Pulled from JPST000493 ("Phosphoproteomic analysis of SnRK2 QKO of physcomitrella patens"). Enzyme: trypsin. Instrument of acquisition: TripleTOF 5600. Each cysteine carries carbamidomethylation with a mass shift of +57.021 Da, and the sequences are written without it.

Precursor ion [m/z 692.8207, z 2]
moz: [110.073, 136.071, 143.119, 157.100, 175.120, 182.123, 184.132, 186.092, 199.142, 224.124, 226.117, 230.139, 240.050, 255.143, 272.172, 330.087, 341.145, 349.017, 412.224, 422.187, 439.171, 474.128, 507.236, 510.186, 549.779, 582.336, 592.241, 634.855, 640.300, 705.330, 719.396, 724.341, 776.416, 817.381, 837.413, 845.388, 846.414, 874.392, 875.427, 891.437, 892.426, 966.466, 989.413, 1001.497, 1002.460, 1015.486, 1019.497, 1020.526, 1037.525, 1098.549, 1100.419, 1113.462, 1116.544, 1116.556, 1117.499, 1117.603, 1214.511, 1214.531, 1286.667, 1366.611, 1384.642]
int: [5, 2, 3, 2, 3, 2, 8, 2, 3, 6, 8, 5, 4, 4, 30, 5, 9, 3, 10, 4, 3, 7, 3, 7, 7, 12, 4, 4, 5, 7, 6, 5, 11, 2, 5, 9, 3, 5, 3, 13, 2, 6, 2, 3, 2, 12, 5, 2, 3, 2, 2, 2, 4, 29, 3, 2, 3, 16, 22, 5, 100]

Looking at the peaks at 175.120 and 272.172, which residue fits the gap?
The peaks are 97.052 apart, matching proline (P) with residue mass 97.053.

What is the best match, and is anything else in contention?
GLPQDGHGIAS[Phospho]PR
Probability correct: 99%

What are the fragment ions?
1384.642 precursor
272.172 y2
1116.556 y11-H3PO4
1214.531 y11
891.437 y9-H3PO4
1015.486 b11-H3PO4
582.336 y6-H3PO4
776.416 y8-H3PO4
412.224 y4-H3PO4
341.145 PQD internal
705.330 b7
719.396 y7-H3PO4
110.073 H immonium
1019.497 y10-H3PO4
874.392 y8
255.143 y2-NH3
439.171 y3
875.427 b9
143.119 a2
175.120 y1
1117.499 y10
817.381 y7
989.413 y9
1113.462 b11

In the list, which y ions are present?
y1, y2, y3, y7, y8, y9, y10 and y11.